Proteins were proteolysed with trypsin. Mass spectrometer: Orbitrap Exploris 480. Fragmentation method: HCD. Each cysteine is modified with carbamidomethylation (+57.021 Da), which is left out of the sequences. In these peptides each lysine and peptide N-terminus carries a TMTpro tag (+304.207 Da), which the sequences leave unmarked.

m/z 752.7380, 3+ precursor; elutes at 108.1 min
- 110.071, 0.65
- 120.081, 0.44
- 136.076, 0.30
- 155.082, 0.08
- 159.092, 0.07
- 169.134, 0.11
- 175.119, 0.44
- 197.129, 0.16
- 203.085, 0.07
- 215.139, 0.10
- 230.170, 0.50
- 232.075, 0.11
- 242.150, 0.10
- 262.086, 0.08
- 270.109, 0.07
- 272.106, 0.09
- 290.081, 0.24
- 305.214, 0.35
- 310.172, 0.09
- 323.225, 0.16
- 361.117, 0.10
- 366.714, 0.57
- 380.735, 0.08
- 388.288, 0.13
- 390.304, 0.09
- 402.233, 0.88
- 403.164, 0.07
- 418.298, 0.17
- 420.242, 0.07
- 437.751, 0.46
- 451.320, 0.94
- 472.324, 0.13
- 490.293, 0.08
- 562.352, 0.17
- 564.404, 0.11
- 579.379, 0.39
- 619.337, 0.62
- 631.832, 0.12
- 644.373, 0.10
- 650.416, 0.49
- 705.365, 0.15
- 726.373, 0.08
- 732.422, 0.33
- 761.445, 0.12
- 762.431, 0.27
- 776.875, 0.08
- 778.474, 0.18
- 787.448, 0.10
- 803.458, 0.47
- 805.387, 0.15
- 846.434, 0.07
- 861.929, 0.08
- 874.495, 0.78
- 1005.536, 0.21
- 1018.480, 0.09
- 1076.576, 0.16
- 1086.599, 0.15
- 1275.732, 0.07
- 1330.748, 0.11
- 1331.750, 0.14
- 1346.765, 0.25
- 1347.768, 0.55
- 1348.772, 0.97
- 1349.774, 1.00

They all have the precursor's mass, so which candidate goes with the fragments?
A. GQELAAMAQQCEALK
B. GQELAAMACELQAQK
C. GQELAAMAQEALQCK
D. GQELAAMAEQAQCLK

B, namely GQELAAMACELQAQK. Number of matched b and y ions: 9 for A, 11 for B, 8 for C and 9 for D.

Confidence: 0.99
Peak labels:
  305.214 cleaved tag
  361.117 internal-ACE
  403.164 internal-CEL
  451.320 y1+
  490.293 b2+
  562.352 y2-NH3+
  579.379 y2+
  619.337 b3+
  650.416 y3+
  732.422 b4+
  761.445 y4-NH3+
  778.474 y4+
  803.458 b5+
  874.495 b6+
  1005.536 b7+
  1076.576 b8+